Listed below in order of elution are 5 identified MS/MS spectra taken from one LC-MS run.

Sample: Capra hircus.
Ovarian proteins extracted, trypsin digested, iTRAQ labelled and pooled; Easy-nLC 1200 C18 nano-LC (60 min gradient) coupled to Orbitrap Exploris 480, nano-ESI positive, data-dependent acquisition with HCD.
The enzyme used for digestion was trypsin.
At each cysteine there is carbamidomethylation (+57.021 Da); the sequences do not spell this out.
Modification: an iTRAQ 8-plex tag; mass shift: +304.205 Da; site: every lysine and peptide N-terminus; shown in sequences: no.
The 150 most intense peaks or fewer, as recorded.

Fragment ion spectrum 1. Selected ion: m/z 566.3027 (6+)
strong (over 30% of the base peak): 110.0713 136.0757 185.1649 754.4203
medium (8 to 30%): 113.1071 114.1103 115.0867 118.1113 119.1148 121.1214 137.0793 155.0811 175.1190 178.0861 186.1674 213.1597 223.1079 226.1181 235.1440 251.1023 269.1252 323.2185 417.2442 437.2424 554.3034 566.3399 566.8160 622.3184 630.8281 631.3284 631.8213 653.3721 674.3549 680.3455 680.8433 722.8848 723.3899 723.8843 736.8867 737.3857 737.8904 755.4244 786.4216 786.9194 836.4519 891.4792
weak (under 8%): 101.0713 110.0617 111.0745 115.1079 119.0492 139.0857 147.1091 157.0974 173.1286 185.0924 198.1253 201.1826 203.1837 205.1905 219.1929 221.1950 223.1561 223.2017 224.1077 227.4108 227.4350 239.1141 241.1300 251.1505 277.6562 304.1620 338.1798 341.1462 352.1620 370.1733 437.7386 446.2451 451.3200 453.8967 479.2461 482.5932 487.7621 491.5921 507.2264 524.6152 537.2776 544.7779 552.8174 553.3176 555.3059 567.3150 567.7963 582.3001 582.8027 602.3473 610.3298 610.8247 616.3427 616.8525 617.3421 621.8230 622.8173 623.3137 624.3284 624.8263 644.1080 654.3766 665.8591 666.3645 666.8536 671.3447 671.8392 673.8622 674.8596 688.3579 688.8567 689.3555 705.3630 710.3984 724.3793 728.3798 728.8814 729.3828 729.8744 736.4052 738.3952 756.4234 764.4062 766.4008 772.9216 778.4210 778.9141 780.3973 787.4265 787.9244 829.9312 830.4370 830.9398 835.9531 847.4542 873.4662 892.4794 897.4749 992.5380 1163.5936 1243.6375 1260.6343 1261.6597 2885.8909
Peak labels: 175.1190 y1 +R | 304.1620 y2 +E | 417.2442 y3 +L | 554.3034 y4 +H | 277.6562 y4(2+) | 653.3721 y5 +V | 754.4203 y6 +T | 891.4792 y7 +H | 446.2451 y7(2+) | 992.5380 y8 +T | 1163.5936 y10 +GN | 582.3001 y10(2+) | 1260.6343 y11 +P | 630.8281 y11(2+) | 537.2776 y4-NH3 | 736.4052 y6-H2O | 737.3857 y6-NH3 | 873.4662 y7-H2O | 437.2424 y7-H2O(2+) | 487.7621 y8-H2O(2+) | 544.7779 y9-H2O(2+) | 621.8230 y11-H2O(2+) | 622.3184 y11-NH3(2+) | 155.0811 int PG | 157.0974 int SP-CO | 185.0924 int SP | 185.1649 int IV-CO | 198.1253 int PQ-CO | 213.1597 int IV | 223.1079 int YS-CO | 223.1561 int HL-CO | 226.1181 int PQ | 239.1141 int TH | 251.1023 int YS | 251.1505 int HL | 269.1252 int PGN | 338.1798 int HTV | 341.1462 int PQD | 370.1733 int PGNT | 101.0713 immonium Q | 110.0713 immonium H | 136.0757 immonium Y | 113.1071 tag reporter | 114.1103 tag reporter | 115.1079 tag reporter | 118.1113 tag reporter | 119.1148 tag reporter | 121.1214 tag reporter | 111.0745 immonium H iso1 | 137.0793 immonium Y iso1 | 186.1674 int IV-CO iso1 | 555.3059 y4 iso1 | 582.8027 y10(2+) iso1 | 622.8173 y11-NH3(2+) iso1 | 623.3137 y11-NH3(2+) iso2 | 631.3284 y11(2+) iso1 | 654.3766 y5 iso1 | 738.3952 y6-NH3 iso1 | 755.4244 y6 iso1 | 756.4234 y6 iso2 | 892.4794 y7 iso1
Peptide: IVYSPQDGTRPSESIVVPGNTHTVHLER
P(correct): 0.90
PTMs: only the fixed ones | Bonds covered: 10 of 27 | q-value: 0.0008 | Neutral mass: 3391.773 Da

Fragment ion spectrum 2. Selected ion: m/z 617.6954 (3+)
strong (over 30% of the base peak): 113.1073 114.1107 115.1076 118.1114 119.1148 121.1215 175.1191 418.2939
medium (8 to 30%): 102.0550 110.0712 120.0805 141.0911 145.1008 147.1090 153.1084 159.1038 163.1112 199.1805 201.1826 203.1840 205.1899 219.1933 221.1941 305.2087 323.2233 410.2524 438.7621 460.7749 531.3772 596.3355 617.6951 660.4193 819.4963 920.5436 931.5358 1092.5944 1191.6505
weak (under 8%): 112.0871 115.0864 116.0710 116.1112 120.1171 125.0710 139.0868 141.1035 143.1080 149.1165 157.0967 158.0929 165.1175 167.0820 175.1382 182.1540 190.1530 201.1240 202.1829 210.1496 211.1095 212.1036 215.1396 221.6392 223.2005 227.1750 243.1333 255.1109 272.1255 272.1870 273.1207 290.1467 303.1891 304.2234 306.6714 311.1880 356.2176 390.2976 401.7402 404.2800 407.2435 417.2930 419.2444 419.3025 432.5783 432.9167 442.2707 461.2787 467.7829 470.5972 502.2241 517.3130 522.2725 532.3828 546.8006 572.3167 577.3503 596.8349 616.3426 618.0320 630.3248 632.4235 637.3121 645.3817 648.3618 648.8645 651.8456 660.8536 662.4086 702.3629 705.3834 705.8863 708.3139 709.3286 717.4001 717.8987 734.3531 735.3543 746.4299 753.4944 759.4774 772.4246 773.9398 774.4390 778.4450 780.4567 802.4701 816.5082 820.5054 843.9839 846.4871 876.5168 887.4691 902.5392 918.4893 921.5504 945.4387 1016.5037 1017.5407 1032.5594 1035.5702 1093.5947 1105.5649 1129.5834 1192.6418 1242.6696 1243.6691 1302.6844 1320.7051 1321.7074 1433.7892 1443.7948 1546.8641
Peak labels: 175.1191 y1 +R | 290.1467 y2 +D | 819.4963 y4 +PK | 410.2524 y4(2+) | 920.5436 y5 +T | 460.7749 y5(2+) | 1035.5702 y6 +D | 1092.5944 y7 +G | 546.8006 y7(2+) | 1191.6505 y8 +V | 596.3355 y8(2+) | 1320.7051 y9 +E | 660.8536 y9(2+) | 1433.7892 y10 +I | 717.4001 y10(2+) | 418.2939 b1 +I | 531.3772 b2 +I | 660.4193 b3 +E | 759.4774 b4 +V | 816.5082 b5 +G | 931.5358 b6 +D | 158.0929 y1-NH3 | 273.1207 y2-NH3 | 802.4701 y4-NH3 | 401.7402 y4-NH3(2+) | 902.5392 y5-H2O | 1302.6844 y9-H2O | 651.8456 y9-H2O(2+) | 390.2976 a1 | 632.4235 a3 | 617.6951 parent(3+) | 272.1255 int VGD | 645.3817 int PKD | 746.4299 int DTPK | 102.0550 immonium E | 112.0871 immonium R-NH3 | 113.1073 tag reporter | 114.1107 tag reporter | 115.1076 tag reporter | 116.1112 tag reporter | 118.1114 tag reporter | 119.1148 tag reporter | 120.1171 tag reporter | 121.1215 tag reporter | 461.2787 y5(2+) iso1 | 532.3828 b2 iso1 | 596.8349 y8(2+) iso1 | 618.0320 parent(3+) iso1 | 717.8987 y10(2+) iso1 | 820.5054 y4 iso1 | 921.5504 y5 iso1 | 1093.5947 y7 iso1 | 1321.7074 y9 iso1
Peptide: IIEVGDTPKDR
P(correct): 0.99
PTMs: only the fixed ones | Bonds covered: 9 of 10 | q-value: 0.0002 | Neutral mass: 1850.064 Da

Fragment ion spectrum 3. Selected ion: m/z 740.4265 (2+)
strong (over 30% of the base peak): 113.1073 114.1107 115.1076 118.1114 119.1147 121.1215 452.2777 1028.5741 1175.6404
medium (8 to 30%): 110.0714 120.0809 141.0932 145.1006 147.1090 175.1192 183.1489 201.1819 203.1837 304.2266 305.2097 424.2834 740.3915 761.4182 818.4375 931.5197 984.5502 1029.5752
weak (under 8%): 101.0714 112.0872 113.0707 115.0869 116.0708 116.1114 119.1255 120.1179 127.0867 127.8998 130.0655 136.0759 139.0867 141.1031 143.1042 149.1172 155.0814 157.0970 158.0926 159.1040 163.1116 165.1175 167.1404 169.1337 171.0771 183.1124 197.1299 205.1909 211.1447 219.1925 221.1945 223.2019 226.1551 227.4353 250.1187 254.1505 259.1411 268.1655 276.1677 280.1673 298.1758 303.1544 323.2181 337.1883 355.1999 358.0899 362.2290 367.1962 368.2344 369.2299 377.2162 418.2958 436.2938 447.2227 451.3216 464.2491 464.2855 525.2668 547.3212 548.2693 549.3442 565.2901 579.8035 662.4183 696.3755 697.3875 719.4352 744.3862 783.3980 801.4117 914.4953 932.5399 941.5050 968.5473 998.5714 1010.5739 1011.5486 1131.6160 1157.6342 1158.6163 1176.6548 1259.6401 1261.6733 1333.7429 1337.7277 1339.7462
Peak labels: 175.1192 y1 +R | 276.1677 y2 +T | 377.2162 y3 +T | 464.2491 y4 +S | 565.2901 y5 +T | 761.4182 y7 +PV | 818.4375 y8 +G | 931.5197 y9 +L | 1028.5741 y10 +P | 452.2777 b1 +F | 549.3442 b2 +P | 662.4183 b3 +L | 719.4352 b4 +G | 158.0926 y1-NH3 | 259.1411 y2-NH3 | 447.2227 y4-NH3 | 548.2693 y5-NH3 | 744.3862 y7-NH3 | 801.4117 y8-NH3 | 914.4953 y9-NH3 | 1010.5739 y10-H2O | 1011.5486 y10-NH3 | 424.2834 a1 | 127.0867 int GP-CO | 155.0814 int GP | 169.1337 int PV-CO | 183.1489 int PL-CO | 197.1299 int PV | 211.1447 int PL | 254.1505 int GPV | 268.1655 int PLG | 280.1673 int PVT-H2O | 298.1758 int PVT | 355.1999 int GPVT | 464.2855 int PLGPV | 112.0872 immonium R-NH3 | 113.1073 tag reporter | 114.1107 tag reporter | 115.1076 tag reporter | 116.1114 tag reporter | 118.1114 tag reporter | 119.1147 tag reporter | 120.1179 tag reporter | 121.1215 tag reporter | 1029.5752 y10 iso1
Peptide: FPLGPVTSTTR
P(correct): 0.99
PTMs: only the fixed ones | Bonds covered: 9 of 10 | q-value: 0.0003 | Neutral mass: 1478.838 Da

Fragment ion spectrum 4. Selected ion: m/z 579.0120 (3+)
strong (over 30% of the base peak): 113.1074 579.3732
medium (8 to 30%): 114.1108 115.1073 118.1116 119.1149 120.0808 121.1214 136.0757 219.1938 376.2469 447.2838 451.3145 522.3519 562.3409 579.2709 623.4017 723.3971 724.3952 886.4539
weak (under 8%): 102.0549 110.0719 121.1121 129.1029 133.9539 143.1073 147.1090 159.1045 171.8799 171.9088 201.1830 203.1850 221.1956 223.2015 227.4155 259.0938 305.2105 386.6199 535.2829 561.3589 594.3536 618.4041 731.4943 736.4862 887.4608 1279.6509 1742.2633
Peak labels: 451.3145 y1 +K | 522.3519 y2 +A | 623.4017 y3 +T | 736.4862 y4 +I | 376.2469 b1 +A | 447.2838 b2 +A | 594.3536 b3 +F | 723.3971 b4 +E | 886.4539 b5 +Y | 102.0549 immonium E | 136.0757 immonium Y | 305.2105 whole tag | 113.1074 tag reporter | 114.1108 tag reporter | 115.1073 tag reporter | 118.1116 tag reporter | 119.1149 tag reporter | 121.1121 tag reporter | 121.1214 tag reporter | 724.3952 b4 iso1 | 887.4608 b5 iso1
Peptide: AAFEYIITAK
P(correct): 0.99
PTMs: only the fixed ones | Bonds covered: 9 of 9 | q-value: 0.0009 | Neutral mass: 1734.014 Da

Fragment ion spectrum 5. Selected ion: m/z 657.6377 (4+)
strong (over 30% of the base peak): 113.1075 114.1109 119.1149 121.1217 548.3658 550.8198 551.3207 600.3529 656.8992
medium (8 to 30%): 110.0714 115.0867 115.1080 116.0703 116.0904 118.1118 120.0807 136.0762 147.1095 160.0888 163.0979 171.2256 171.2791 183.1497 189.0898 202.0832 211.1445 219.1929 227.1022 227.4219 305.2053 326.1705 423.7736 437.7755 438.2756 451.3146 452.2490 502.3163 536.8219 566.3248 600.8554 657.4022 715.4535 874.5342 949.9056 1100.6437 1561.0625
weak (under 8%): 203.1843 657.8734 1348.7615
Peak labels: 451.3146 y1 +K | 548.3658 y2 +P | 874.5342 b5 | 437.7755 b5(2+) | 1100.6437 b7 +PE | 550.8198 b7(2+) | 600.3529 b8(2+) +V | 183.1497 int LP-CO | 202.0832 int NS | 211.1445 int LP | 227.1022 int PE | 326.1705 int PEV | 113.1075 tag reporter | 114.1109 tag reporter | 115.1080 tag reporter | 118.1118 tag reporter | 119.1149 tag reporter | 121.1217 tag reporter | 438.2756 b5(2+) iso1 | 551.3207 b7(2+) iso1 | 600.8554 b8(2+) iso1
Peptide: RVNSLPEVLPILNSNEPK
P(correct): 0.90
PTMs: only the fixed ones | Bonds covered: 5 of 17 | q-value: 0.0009 | Neutral mass: 2626.522 Da